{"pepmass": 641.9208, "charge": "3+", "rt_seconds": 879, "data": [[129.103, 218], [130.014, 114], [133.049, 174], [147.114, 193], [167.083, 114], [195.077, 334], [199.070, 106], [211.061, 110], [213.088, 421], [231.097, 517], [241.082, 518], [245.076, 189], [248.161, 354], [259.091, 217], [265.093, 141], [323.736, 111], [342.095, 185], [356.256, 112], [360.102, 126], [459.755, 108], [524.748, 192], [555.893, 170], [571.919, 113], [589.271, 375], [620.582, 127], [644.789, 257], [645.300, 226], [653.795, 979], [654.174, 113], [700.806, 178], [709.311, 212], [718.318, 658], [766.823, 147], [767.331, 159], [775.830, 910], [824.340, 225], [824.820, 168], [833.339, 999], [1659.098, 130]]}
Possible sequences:
1) EEDDEEEEQREEETK (0.99)
Elemental formula: C74H114N20O40 | Calculated mass: 1922.7501 Da | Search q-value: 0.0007 | Measured neutral mass: 1922.741 Da
Peak assignments: 833.34: y13(2+); 653.80: y10(2+); 775.83: y12(2+); 718.32: y11(2+); 241.08: b2-H2O; 231.10: a2; 589.27: y9(2+); 248.16: y2; 644.79: y10-H2O(2+); 824.34: y13-H2O(2+); 129.10: y1-H2O; 259.09: b2; 709.31: y11-H2O(2+); 147.11: y1; 524.75: y8(2+); 245.08: int(ED); 342.10: int(EDD-H2O); 555.89: y13(3+); 824.82: y13-NH3(2+); 767.33: y12-H2O(2+)+i; 766.82: y12-H2O(2+); 360.10: int(EDD)

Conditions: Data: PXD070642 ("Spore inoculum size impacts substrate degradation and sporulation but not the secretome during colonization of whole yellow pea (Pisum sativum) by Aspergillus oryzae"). Species listed for the study: Lathyrus oleraceus and Aspergillus oryzae RIB40. Experimental condition: material: aqueous extract of colonized pea; time: 7 days; medium: whole yellow pea (solid-state fermentation). Enzymatic digestion was performed using trypsin. Spectra from Orbitrap Exploris 480.